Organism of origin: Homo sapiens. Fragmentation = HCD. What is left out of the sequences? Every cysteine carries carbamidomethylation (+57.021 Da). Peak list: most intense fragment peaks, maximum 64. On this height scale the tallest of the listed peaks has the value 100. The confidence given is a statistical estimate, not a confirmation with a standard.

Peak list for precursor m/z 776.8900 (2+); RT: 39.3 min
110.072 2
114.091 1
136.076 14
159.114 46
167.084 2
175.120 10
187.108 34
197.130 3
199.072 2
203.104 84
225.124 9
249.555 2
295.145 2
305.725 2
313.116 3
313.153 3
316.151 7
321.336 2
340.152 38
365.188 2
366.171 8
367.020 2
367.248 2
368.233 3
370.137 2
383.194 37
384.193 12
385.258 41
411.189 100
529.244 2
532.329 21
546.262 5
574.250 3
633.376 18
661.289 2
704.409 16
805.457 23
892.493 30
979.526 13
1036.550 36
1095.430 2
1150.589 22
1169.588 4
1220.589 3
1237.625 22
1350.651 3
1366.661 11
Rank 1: SVESNGSSTATFPLR [secure]
Modified residues: none
Calculated mass: 1551.7529 Da
Bond coverage: 12 of 14
Protein: Neural cell adhesion molecule L1-like protein (CHL1, O00533)
Protein's organism: Homo sapiens
Residues the ladder does not order: S1-V2, P13-L14
Fragment ions:
| m/z | ion |
|---|---|
| 159.114 | a2 |
| 175.120 | y1 |
| 187.108 | b2 |
| 316.151 | b3 |
| 367.248 | y3-H2O |
| 368.233 | y3-NH3 |
| 385.258 | y3 |
| 532.329 | y4 |
| 574.250 | b6 |
| 633.376 | y5 |
| 661.289 | b7 |
| 704.409 | y6 |
| 805.457 | y7 |
| 892.493 | y8 |
| 979.526 | y9 |
| 1036.550 | y10 |
| 1150.589 | y11 |
| 1220.589 | y12-NH3 |
| 1237.625 | y12 |
| 1366.661 | y13 |